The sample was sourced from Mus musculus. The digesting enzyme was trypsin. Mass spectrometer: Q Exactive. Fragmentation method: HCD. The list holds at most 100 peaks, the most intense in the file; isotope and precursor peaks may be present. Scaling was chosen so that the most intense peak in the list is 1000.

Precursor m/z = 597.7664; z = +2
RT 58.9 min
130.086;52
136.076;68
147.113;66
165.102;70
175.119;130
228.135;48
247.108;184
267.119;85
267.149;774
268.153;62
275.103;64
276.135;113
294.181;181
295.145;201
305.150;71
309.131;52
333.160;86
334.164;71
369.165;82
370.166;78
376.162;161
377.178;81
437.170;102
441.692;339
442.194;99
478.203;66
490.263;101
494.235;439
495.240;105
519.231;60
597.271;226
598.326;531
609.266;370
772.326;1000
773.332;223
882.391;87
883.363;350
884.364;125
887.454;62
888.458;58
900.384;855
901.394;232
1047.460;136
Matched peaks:
175.12	y1+ +R
494.24	y3+ +TW[Dioxidation]
609.27	y4+ +D
772.33	y5+ +Y
900.38	y6+ +Q
1047.46	y7+ +F
295.15	b2+ +FF
376.16	y2-NH3+
883.36	y6-NH3+
441.69	y6-H2O++
267.15	a2+
276.14	internal FQ
136.08	imm. Y
268.15	a2+ iso1
442.19	y6-H2O++ iso1
495.24	y3+ iso1
773.33	y5+ iso1
884.36	y6-NH3+ iso1
901.39	y6+ iso1
Peptide matches:
  FFQYDTW[Dioxidation]R (confidence 0.90)
PTMs: dioxidation on W7; Elemental formula: C57H71N13O16; Theoretical neutral mass: 1193.5142 Da; Mass error: +3.4 ppm; Stretches of unproven order: T6-W7